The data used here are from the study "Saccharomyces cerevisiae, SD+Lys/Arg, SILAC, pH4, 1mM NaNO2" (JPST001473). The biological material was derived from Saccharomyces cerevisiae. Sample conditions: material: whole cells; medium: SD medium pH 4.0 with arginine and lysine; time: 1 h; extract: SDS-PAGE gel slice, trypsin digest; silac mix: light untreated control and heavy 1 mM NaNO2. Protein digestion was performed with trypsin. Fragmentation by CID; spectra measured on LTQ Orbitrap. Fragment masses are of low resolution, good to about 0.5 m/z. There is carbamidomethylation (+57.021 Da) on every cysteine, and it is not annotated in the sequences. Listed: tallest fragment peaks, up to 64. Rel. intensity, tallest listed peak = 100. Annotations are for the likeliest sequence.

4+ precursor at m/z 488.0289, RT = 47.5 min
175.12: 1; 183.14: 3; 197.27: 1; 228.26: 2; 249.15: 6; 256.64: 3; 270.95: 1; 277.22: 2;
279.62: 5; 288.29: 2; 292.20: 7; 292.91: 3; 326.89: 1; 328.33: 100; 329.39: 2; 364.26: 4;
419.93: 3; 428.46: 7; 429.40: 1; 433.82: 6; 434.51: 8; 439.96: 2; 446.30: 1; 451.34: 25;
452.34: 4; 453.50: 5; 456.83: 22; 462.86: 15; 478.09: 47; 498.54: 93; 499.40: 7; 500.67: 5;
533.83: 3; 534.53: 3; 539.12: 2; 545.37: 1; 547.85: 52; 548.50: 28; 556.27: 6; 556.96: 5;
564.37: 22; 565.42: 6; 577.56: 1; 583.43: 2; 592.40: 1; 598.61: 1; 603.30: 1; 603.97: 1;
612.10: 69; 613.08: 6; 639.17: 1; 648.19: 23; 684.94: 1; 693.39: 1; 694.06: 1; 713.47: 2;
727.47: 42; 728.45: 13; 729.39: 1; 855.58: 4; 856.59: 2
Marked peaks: {"328.33": "y2", "462.86": "y7(2+)", "498.54": "y8(2+)", "478.09": "b9(2+)"}
Suggested sequence: LAAPENEK(+4.03)PAPVR(+6.02)THM(+15.99)R(+6.02) [65%]; else other [35%]